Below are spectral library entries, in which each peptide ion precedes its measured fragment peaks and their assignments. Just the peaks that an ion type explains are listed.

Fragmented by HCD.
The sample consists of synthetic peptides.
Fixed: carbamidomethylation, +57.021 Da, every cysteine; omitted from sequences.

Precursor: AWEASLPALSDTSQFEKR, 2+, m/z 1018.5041
[175.118:55] <y1>
[258.123:135] <b2>
[303.213:46] <y2>
[316.129:40] <int WE>
[387.163:121] <b3>
[458.204:70] <b4>
[527.226:95] <b5-H2O>
[545.234:79] <b5>
[630.320:43] <a6>
[640.308:138] <b6-H2O>
[658.323:74] <b6>
[689.846:245] <y12++>
[746.395:41] <y13++>
[825.428:63] <y15++>
[889.942:54] <y16++>
[895.464:62] <y7>
[1009.503:424] <p-H2O++>
[1097.513:140] <y9>
[1210.618:32] <y10>
[1281.629:42] <y11>
[1361.653:29] <y12-NH3>
[1378.692:999] <y12>
[1474.771:54] <y13-NH3>
[1491.785:54] <y13>
[1578.790:57] <y14>
[1649.871:42] <y15>
Estimated confidence: confident